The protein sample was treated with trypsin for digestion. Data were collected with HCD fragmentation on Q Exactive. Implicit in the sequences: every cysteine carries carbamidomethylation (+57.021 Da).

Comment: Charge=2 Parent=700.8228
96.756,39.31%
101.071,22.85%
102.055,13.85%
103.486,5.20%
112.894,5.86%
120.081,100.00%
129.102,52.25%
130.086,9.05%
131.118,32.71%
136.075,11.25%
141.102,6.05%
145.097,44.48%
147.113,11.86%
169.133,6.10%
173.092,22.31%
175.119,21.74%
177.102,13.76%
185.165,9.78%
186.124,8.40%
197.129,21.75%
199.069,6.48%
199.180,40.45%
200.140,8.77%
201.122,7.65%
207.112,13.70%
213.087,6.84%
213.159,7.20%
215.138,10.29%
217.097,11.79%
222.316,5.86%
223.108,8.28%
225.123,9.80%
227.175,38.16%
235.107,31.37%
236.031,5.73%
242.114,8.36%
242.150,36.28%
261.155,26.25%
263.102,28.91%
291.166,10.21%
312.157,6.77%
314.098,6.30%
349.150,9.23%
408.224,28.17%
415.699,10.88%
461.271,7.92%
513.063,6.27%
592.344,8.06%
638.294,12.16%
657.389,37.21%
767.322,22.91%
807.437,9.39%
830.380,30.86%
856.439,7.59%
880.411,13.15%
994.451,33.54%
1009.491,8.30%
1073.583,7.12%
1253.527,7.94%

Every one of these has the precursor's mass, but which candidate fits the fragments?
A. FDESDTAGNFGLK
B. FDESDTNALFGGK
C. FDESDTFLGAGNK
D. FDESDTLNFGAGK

B
b and y ions with a match: 4 for A, 7 for B, 5 for C and 4 for D.

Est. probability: 0.99
Peaks accounted for: 120.081 -> imm F, 129.102 -> y1-H2O, 235.107 -> a2, 263.102 -> b2, 408.224 -> y4, 261.155 -> y3, 102.055 -> imm E, 147.113 -> y1, 807.437 -> y8, 130.086 -> y1-NH3, 186.124 -> y2-H2O, 1009.491 -> y10, 592.344 -> y6